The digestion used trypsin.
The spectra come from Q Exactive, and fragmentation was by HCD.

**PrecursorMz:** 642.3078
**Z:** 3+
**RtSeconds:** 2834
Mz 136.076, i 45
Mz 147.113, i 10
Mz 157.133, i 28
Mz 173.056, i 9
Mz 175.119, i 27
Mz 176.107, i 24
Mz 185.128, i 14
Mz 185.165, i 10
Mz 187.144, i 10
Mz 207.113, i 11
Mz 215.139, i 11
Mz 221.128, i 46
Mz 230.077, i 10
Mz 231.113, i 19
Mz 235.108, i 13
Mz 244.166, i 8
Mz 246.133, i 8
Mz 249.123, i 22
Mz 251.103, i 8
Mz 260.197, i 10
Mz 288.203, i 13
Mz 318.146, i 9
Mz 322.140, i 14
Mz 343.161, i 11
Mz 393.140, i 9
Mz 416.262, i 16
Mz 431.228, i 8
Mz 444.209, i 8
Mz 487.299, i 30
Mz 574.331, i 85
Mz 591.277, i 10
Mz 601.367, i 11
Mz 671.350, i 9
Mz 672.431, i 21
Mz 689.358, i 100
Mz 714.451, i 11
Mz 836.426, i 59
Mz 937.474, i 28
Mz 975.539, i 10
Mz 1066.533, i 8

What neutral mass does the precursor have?
Evaluating 3 × (m/z − 1.00728) gives 1923.902 Da.

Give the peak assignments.
y1 +R (175.119) | y2 +I (288.203) | y3 +Q (416.262) | y4 +A (487.299) | y5 +S (574.331) | y6 +D (689.358) | y7 +F (836.426) | y8 +T (937.474) | b2 +FT (249.123) | b5 +LND (591.277) | y6-H2O (671.350) | y9-H2O (1066.533) | b2-H2O (231.113) | a2 (221.128) | internal-TL-CO (187.144) | internal-SF-CO (207.113) | internal-TL (215.139) | internal-ND (230.077) | internal-SF (235.108) | internal-YS (251.103) | internal-LND (343.161) | internal-NDY (393.140) | internal-TLND (444.209) | imm(Y) (136.076)

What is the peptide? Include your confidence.
* FTLNDYSFTFDSAQIR: 0.99

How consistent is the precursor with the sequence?
With a calculated m/z of 642.3074, the error comes to +0.7 ppm.

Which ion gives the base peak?
The signal at m/z 689.358 corresponds to y6, namely the last 6 residues (DSAQIR), charge 1+.

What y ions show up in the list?
y1, y2, y3, y4, y5, y6, y7 and y8.

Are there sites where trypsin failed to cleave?
The peptide contains none.